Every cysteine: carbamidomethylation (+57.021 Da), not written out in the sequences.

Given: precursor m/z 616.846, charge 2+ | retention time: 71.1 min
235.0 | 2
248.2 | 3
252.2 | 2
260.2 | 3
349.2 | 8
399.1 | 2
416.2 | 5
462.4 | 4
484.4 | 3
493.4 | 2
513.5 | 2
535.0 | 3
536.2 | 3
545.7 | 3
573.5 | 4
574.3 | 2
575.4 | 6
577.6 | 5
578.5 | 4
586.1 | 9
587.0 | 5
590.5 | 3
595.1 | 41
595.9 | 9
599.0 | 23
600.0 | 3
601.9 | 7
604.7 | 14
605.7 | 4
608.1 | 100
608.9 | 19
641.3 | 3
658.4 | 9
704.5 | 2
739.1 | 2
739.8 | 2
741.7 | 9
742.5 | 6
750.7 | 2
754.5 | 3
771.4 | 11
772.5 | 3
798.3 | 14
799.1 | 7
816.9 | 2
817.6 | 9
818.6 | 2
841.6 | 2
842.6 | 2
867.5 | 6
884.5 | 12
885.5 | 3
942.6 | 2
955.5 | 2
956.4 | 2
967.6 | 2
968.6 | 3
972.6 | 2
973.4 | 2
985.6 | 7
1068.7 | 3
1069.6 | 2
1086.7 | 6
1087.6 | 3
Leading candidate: [Carbamyl]-RTDIELITTK 85%
Theoretical neutral mass: 1231.6772 Da | Protein match: Cytidylate kinase (cmk, P38493) | Position in protein: 65-74 | Taxon: Bacillus subtilis | Stretches of unproven order: R1-D3, I4-E5
Peaks accounted for:
235.0 | 2 ?
248.2 | 3 y2
252.2 | 2 ?
260.2 | 3 ?
349.2 | 8 y3
399.1 | 2 b3-NH3
416.2 | 5 b3
462.4 | 4 y4
484.4 | 3 ?
493.4 | 2 ?
513.5 | 2 ?
535.0 | 3 ?
536.2 | 3 ?
545.7 | 3 ?
573.5 | 4 ?
574.3 | 2 ?
575.4 | 6 y5
577.6 | 5 ?
578.5 | 4 ?
586.1 | 9 ?
587.0 | 5 ?
590.5 | 3 ?
595.1 | 41 ?
595.9 | 9 ?
599.0 | 23 ?
600.0 | 3 ?
601.9 | 7 ?
604.7 | 14 ?
605.7 | 4 ?
608.1 | 100 prec-H2O++
608.9 | 19 ?
641.3 | 3 b5-NH3
658.4 | 9 b5
704.5 | 2 ?
739.1 | 2 ?
739.8 | 2 ?
741.7 | 9 ?
742.5 | 6 ?
750.7 | 2 ?
754.5 | 3 ?
771.4 | 11 b6
772.5 | 3 b6 iso1
798.3 | 14 ?
799.1 | 7 ?
816.9 | 2 ?
817.6 | 9 y7
818.6 | 2 y7 iso1
841.6 | 2 ?
842.6 | 2 ?
867.5 | 6 b7-NH3
884.5 | 12 b7
885.5 | 3 b7 iso1
942.6 | 2 ?
955.5 | 2 ?
956.4 | 2 ?
967.6 | 2 b8-H2O
968.6 | 3 b8-NH3
972.6 | 2 ?
973.4 | 2 ?
985.6 | 7 b8
1068.7 | 3 ?
1069.6 | 2 ?
1086.7 | 6 b9
1087.6 | 3 b9 iso1

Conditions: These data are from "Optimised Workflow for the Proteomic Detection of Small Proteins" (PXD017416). Species: Bacillus subtilis subsp. subtilis str. 168. Recorded for this sample: strain: 168 trp+; material: cells; extract: Lys-C digest; method: LTQ Orbitrap Elite, CID. Note that fragmentation was by CID. The fragment scans are low resolution (about ±0.5 m/z).